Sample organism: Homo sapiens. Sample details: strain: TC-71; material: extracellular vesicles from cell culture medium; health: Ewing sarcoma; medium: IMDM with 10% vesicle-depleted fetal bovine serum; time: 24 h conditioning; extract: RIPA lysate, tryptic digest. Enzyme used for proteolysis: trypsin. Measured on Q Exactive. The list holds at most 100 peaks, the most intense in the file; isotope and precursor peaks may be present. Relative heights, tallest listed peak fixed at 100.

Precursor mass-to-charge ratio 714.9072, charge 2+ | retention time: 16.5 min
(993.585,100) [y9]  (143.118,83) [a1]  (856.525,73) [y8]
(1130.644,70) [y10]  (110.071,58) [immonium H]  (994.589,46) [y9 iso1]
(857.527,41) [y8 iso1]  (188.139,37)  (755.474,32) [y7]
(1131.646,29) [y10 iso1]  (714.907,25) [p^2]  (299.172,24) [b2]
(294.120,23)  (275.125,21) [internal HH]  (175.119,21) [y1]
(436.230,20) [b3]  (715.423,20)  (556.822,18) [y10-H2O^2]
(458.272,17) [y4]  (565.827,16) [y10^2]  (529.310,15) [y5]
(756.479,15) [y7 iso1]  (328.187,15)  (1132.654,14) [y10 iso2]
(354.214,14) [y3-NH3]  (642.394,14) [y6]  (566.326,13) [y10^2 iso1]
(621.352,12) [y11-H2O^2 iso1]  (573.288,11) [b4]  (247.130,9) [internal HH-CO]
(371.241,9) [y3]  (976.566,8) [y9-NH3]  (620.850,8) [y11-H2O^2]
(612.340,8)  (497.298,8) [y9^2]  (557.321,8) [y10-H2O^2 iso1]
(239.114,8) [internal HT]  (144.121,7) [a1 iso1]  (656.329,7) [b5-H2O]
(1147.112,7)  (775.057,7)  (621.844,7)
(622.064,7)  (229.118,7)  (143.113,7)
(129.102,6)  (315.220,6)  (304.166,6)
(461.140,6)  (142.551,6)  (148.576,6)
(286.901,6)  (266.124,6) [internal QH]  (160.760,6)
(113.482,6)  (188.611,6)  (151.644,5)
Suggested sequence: (cam)-IQHHTLLASPVR
Conf.: fair